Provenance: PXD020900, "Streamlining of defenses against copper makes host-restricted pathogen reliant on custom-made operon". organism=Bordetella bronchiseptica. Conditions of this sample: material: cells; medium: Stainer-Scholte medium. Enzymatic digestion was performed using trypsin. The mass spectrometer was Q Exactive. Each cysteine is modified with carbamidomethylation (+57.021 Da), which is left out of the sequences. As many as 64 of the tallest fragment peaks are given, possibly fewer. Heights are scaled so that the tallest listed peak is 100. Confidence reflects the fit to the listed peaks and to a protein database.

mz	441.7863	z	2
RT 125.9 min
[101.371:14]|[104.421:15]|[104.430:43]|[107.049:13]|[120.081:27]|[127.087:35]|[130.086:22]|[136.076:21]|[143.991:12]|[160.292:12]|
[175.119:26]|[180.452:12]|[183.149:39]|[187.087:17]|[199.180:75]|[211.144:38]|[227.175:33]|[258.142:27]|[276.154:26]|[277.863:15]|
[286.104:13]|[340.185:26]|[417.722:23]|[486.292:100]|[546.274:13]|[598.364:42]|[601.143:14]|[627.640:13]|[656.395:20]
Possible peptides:
#1 LLAVPIEK - strong
Chemical formula: C42H75N9O11 | Calculated monoisotopic mass: 881.5586 Da | Precursor error: -0.6 ppm | Explained intensity: 42% | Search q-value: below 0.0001 | Source protein: Inorganic pyrophosphatase (ppa, A0ABR4RBX6) | Measured neutral mass: 881.558 Da | Stretches of unproven order: A3-V4, P5-I6, E7-K8
Assigned peaks:
276.154: y2
486.292: y4
656.395: y6
227.175: b2
130.086: y1-NH3
258.142: y2-H2O
199.180: a2
340.185: PIE internal